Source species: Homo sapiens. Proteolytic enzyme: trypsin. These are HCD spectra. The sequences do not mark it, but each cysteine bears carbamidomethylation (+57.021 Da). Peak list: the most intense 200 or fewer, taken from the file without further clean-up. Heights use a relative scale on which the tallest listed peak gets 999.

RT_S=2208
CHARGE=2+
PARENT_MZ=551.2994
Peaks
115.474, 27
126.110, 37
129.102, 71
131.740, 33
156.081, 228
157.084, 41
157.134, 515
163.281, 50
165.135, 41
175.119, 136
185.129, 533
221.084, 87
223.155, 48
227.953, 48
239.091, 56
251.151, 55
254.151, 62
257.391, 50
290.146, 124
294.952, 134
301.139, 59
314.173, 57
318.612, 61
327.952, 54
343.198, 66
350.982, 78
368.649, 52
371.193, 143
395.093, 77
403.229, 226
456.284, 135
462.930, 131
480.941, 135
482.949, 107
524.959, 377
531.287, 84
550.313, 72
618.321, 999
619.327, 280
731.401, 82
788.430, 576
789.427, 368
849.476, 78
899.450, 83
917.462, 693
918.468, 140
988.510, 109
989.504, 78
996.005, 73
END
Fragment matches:
  175.119 y1 +R
  290.146 y2 +D
  403.229 y3 +L
  531.287 y4 +Q
  618.321 y5 +S
  731.401 y6 +I
  788.430 y7 +G
  917.462 y8 +Q[+0.9840]
  988.510 y9 +A
  185.129 b2 +LA
  314.173 b3 +Q[+0.9840]
  371.193 b4 +G
  899.450 y8-H2O
  157.134 a2
  343.198 a4
  619.327 y5 13C
  789.427 y7 13C
  918.468 y8 13C
Best match: LAQ[+0.9840]GISQLDR
Est. probability: 99%
Other candidates: n/a
Calculated monoisotopic mass: 1100.5826 Da | Precursor mass error: +1.5 ppm | Species: Homo sapiens | Neutral mass: 1100.584 Da